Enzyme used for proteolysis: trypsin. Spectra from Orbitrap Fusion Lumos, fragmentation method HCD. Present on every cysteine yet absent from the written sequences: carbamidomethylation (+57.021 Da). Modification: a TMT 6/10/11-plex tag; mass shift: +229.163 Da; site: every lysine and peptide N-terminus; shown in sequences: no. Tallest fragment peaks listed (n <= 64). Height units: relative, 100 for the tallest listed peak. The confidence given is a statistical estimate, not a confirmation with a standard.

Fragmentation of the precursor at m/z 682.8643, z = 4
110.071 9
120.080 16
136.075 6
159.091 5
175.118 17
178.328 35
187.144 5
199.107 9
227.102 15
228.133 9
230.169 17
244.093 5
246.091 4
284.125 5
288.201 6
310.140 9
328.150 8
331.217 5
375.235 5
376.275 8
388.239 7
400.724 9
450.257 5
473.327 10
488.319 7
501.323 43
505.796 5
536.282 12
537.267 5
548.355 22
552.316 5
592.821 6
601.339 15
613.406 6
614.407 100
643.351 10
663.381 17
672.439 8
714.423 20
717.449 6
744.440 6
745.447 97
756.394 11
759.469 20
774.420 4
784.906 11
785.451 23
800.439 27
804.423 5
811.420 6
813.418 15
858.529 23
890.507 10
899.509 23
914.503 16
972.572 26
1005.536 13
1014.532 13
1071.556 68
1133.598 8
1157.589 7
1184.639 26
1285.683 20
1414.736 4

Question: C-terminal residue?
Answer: That is arginine (R).

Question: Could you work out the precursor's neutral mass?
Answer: Neutral mass = 4 × (m/z − 1.00728) = 2727.428 Da.

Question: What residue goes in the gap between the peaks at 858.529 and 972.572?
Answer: The interval measures 114.043 and matches asparagine (N), residue mass 114.043.

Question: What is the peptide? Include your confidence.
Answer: TGILMLNMGGPETLGDVHDFLLR
Certainty: firm

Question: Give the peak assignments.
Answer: 110.071 -> imm. H | 120.080 -> imm. F | 175.118 -> y1 | 199.107 -> int. PE-CO | 227.102 -> int. PE | 228.133 -> int. LN | 230.169 -> cleaved tag | 246.091 -> int. NM | 284.125 -> int. GPE | 288.201 -> y2 | 310.140 -> int. PET-H2O | 328.150 -> int. PET | 331.217 -> b1 | 388.239 -> b2 | 400.724 -> y6++ | 450.257 -> y7++ | 473.327 -> a3 | 501.323 -> b3 | 536.282 -> y9++ | 548.355 -> y4 | 592.821 -> y10++ | 614.407 -> b4 | 643.351 -> y11++ | 663.381 -> y5 | 717.449 -> a5 | 745.447 -> b5 | 756.394 -> y13++ | 784.906 -> y14++ | 800.439 -> y6 | 813.418 -> y15++ | 858.529 -> b6 | 899.509 -> y7 | 972.572 -> b7 | 1014.532 -> y8 | 1071.556 -> y9 | 1184.639 -> y10 | 1285.683 -> y11 | 1414.736 -> y12
Further peaks fit a co-eluting peptide: EIEIAEQDMSALISLR [z=3] - 375.235 -> y3 | 488.319 -> y4 | 601.339 -> b3 | 672.439 -> y6 | 714.423 -> b4 | 759.469 -> y7 | 890.507 -> y8 | 914.503 -> b6 | 1005.536 -> y9 | 1133.598 -> y10 | 1157.589 -> b8